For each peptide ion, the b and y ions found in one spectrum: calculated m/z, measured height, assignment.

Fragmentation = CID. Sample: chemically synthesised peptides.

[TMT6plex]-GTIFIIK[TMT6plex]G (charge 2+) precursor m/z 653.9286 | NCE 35
287.1917 9 b1
330.2363 5 y4^2
388.2393 27 b2
433.2972 37 y2
460.3125 8 y6^2
501.3234 42 b3
510.8364 13 y7^2
546.3813 49 y3
616.4125 93 b7^2
648.3918 11 b4
659.4653 20 y4
761.4759 46 b5
806.5338 58 y5
874.5599 28 b6
919.6178 100 y6
1020.6655 11 y7

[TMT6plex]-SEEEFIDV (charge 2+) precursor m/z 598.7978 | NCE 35
233.1132 38 y2
346.1973 7 y3
446.2448 2 b2
493.2657 7 y4
575.2874 44 b3
622.3083 2 y5
704.3300 18 b4
751.3509 1 y6
851.3984 52 b5
880.3934 1 y7
964.4825 100 b6
1079.5094 22 b7

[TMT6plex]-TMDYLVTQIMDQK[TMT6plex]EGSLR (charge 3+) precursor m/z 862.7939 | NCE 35
288.2030 1 y2
331.2179 6 b1
375.2350 3 y3
432.2565 26 y4
459.7821 5 y6^2
462.2584 5 b2
523.8114 64 y7^2
561.2991 8 y5
577.2853 74 b3
581.3249 7 y8^2
646.8452 10 y9^2
703.3871 9 y10^2
740.3486 37 b4
767.4164 5 y11^2
817.9403 31 y12^2
853.4327 27 b5
867.4745 2 y13^2
918.5570 6 y6
924.0165 5 y14^2
952.5011 34 b6
1005.5482 100 y15^2
1013.5413 14 b13^2
1046.6156 18 y7
1053.5488 10 b7
1063.0616 15 y16^2
1078.0626 42 b14^2
1106.5734 8 b15^2
1128.5819 21 y17^2
1150.0894 10 b16^2
1161.6425 13 y8
1181.6074 11 b8
1206.6313 22 b17^2
1292.6830 15 y9
1294.6914 11 b9
1405.7671 7 y10
1425.7319 3 b10
1533.8257 2 y11
1540.7589 27 b11
1634.8733 5 y12
1733.9418 1 y13

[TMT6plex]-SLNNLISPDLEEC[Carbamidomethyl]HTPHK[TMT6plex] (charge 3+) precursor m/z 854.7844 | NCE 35
317.2022 4 b1
376.2757 34 y1
424.7506 2 y5^2
430.2863 4 b2
504.7660 4 y6^2
513.3347 16 y2
544.3292 5 b3
569.2872 7 y7^2
610.3874 100 y3
633.8085 5 y8^2
658.3721 14 b4
690.3506 39 y9^2
711.4351 16 y4
747.8641 5 y10^2
771.4562 21 b5
796.3904 25 y11^2
839.9064 21 y12^2
884.5403 32 b6
896.4485 7 y13^2
926.4590 20 b14^2
952.9905 2 y14^2
971.5723 38 b7
976.9829 57 b15^2
1008.5247 5 y6
1010.0120 2 y15^2
1025.5093 4 b16^2
1094.0387 9 b17^2
1123.5754 4 y17^2
1137.5673 4 y7
1183.6520 23 b9
1296.7361 5 b10
1425.7787 7 b11
1554.8213 9 b12
1591.7736 2 y11
1714.8519 5 b13